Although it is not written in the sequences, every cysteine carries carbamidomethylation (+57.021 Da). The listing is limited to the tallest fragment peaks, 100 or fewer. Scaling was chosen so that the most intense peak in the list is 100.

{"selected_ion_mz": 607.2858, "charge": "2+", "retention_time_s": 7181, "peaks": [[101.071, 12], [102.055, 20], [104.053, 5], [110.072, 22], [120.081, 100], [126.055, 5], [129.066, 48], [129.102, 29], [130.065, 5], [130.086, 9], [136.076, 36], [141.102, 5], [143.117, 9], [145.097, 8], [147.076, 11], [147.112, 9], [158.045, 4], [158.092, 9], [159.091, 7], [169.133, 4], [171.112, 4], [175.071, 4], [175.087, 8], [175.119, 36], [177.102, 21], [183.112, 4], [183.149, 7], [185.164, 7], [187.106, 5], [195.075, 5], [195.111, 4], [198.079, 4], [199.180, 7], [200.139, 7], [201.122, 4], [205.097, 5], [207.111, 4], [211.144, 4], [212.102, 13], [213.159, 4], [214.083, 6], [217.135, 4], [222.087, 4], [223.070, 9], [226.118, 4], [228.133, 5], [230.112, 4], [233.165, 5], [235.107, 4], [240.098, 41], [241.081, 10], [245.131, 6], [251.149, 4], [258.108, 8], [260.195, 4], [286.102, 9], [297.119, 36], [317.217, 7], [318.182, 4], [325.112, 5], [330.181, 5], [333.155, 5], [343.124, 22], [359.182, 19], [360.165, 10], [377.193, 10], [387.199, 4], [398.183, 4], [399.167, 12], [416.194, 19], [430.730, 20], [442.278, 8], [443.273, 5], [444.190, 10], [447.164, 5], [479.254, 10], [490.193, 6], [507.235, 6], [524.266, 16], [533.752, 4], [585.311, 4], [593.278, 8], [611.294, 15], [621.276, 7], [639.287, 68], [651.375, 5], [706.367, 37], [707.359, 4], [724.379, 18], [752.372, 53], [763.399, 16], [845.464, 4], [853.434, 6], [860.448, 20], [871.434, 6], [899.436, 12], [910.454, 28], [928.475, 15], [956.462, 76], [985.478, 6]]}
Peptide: EQGFLS[Formyl]YWR
Match probability: 85%
Other possibilities: none close
Chemical formula: C57H76N14O16
Monoisotopic mass: 1212.5564 Da
Mass error: +0.6 ppm
Matched intensity: 47%
Bond coverage: 6 of 8
Measured neutral mass: 1212.557 Da
Assignments: 175.12 (y1 +R), 524.27 (y3 +YW), 639.29 (y4 +S[Formyl]), 752.37 (y5 +L), 899.44 (y6 +F), 956.46 (y7 +G), 258.11 (b2 +EQ), 158.09 (y1-17), 507.24 (y3-17), 621.28 (y4-18), 533.75 (y8-18^2), 240.10 (b2-18), 241.08 (b2-17), 297.12 (b3-18), 444.19 (b4-18), 102.06 (a1), 230.11 (a2), 177.10 (internal-GF-28), 205.10 (internal-GF), 318.18 (internal-GFL), 333.16 (internal-QGF), 101.07 (Q immonium), 120.08 (F immonium), 136.08 (Y immonium), 159.09 (W immonium)

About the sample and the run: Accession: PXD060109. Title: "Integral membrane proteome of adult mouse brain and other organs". Biological source: Mus musculus. The sample: genotype: wild type; material: heart; extract: integral membrane fraction (carbonate-extracted); time: adult. Digested with trypsin.